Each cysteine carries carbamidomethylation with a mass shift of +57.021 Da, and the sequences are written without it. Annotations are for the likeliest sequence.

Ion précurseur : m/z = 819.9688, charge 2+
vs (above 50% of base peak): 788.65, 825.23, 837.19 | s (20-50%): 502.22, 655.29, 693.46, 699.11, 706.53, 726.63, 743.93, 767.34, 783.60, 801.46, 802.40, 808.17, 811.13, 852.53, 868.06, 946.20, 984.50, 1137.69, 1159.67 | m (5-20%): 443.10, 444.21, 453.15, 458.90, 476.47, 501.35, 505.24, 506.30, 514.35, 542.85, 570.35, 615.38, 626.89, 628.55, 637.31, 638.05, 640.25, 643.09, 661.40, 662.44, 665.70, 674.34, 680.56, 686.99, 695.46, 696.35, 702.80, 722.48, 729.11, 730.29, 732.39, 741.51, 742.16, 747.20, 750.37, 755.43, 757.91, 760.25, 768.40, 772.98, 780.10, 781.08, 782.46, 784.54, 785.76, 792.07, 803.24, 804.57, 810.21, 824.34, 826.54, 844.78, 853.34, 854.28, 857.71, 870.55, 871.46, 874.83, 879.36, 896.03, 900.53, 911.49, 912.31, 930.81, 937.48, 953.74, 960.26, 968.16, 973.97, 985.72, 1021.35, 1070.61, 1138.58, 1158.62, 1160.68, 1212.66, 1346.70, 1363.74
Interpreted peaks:
- y4, 502.22
- y5 +L, 615.38
- y7 +QK, 871.46
- y8 +I, 984.50
- y10 +EV, 1212.66
- y12 2+ +LA, 699.11
- b6, 655.29
- b10, 1137.69
- b12 +PE, 1363.74
- b6-H2O, 637.31
- b7-H2O, 750.37
- b12-NH3, 1346.70
- precursor-H2O 2+, 811.13
- b10 isotope, 1138.58
Suggested sequence: EILAEVIQKLPEEK, confident
Chemical formula: C74H127N17O24
Mass error: -0.6 ppm
Matched intensity: 15%
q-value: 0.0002
Order taken from the database: E1-I2, L3-A4, E5-V6, Q8-K9, P11-E12, E13-K14

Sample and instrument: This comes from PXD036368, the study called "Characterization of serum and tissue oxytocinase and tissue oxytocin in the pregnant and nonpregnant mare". The sample originates from Equus caballus. The digestion used trypsin. These spectra were measured on Orbitrap Fusion. The fragment scans are low resolution (about ±0.5 m/z).